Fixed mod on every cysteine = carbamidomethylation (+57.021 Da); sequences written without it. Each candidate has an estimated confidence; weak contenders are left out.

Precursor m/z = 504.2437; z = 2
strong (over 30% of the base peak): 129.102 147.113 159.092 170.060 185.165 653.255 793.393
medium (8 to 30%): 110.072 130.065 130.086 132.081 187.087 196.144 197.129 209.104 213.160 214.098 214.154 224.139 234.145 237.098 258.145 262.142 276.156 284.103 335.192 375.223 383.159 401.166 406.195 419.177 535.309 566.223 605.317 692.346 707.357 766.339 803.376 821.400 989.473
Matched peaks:
y(1)+	147.113
y(2)+	262.142
y(4)+	406.195
y(5)+	566.223
y(6)+	653.255
y(7)+	766.339
y(1)-H2O+	129.102
y(1)-NH3+	130.086
b(2)-H2O+	224.139
a(2)+	214.154
Leading candidate: QLLSCSGDK, almost certain
Matched intensity: 26% | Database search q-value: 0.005 | Order taken from the database: Q1-L2, S6-G7
Probably co-isolated: WNGDTVTSK [z=2] - y(2)+ 234.145, y(3)+ 335.192, y(5)+ 535.309, y(7)+ 707.357, y(8)+ 821.400

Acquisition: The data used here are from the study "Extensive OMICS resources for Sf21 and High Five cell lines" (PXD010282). Species in the dataset: Spodoptera frugiperda and Trichoplusia ni. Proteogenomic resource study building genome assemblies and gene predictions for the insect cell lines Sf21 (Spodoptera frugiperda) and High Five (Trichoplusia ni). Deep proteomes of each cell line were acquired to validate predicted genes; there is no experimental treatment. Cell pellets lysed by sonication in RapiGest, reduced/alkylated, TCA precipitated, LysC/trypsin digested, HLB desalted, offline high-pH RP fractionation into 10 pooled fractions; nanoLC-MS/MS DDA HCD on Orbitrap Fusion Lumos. The sample: strain: Sf21; material: cells; extract: tryptic peptides, high pH reversed-phase prefractionated; method: MaxQuant Andromeda peak list, HCD FTMS. Protease for the digest: trypsin. Note that fragments of known charge are reported as if singly charged.